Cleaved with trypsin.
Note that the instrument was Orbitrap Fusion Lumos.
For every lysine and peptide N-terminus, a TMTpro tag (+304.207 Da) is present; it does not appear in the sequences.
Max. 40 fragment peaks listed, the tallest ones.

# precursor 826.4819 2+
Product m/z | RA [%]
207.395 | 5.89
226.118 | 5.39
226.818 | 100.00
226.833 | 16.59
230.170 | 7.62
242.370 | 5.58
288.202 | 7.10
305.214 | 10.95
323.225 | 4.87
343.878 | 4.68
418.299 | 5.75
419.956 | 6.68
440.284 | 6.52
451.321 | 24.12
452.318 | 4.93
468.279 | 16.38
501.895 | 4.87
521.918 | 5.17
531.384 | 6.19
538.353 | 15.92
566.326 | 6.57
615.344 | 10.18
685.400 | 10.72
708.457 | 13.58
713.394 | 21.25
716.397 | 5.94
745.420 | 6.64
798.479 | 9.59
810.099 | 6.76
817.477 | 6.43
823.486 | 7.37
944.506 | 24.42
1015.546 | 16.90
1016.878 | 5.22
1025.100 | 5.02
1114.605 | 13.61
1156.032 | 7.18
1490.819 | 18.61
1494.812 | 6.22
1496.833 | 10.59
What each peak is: 305.214 is intact tag, 440.284 is a1, 451.321 is y1, 468.279 is b1, 538.353 is y2, 615.344 is b2, 708.457 is y4, 716.397 is b3, 817.477 is p-H2O²⁺, 823.486 is y5, 944.506 is b5, 1015.546 is b6, 1114.605 is b7
What it could be:
* YFTLN[Deamidated]AVSK	very high, 99%
Modified residues: deamidation on N5
Calculated monoisotopic mass: 1650.9478 Da
Matched intensity: 36%
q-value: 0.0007
Order not fixed by the main ion series: none